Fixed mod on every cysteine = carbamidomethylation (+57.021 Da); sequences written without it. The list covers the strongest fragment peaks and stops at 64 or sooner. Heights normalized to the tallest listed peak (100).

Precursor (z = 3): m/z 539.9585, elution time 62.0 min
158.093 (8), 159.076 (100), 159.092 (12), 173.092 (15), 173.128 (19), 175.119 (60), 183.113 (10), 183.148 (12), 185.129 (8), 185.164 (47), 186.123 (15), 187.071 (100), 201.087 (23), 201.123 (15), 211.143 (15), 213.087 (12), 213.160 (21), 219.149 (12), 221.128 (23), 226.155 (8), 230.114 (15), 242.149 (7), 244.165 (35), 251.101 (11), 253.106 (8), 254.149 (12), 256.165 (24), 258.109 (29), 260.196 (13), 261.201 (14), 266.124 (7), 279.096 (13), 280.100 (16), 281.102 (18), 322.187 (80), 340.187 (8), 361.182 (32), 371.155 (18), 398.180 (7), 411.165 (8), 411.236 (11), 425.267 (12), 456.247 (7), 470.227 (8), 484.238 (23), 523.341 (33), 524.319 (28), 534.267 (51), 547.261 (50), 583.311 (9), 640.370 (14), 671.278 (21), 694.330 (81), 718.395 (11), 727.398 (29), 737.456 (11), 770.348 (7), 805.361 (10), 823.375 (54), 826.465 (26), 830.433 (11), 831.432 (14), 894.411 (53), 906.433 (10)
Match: LSAALQKSVADPN[+0.9840]FR (prob. 60%)
Peaks accounted for: 158.09 [y1-NH3], 173.13 [a2], 175.12 [y1], 183.11 [b2-H2O], 201.12 [b2], 230.11 [internal SAA], 244.17 [a3], 254.15 [b3-H2O], 256.17 [internal AAL], 322.19 [y2], 534.27 [y4], 906.43 [y8]

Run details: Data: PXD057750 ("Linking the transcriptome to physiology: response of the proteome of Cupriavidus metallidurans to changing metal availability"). The sample analysed here came from Cupriavidus metallidurans CH34. The digest was prepared with trypsin. MS/MS on Orbitrap Exploris 480, fragmentation by HCD.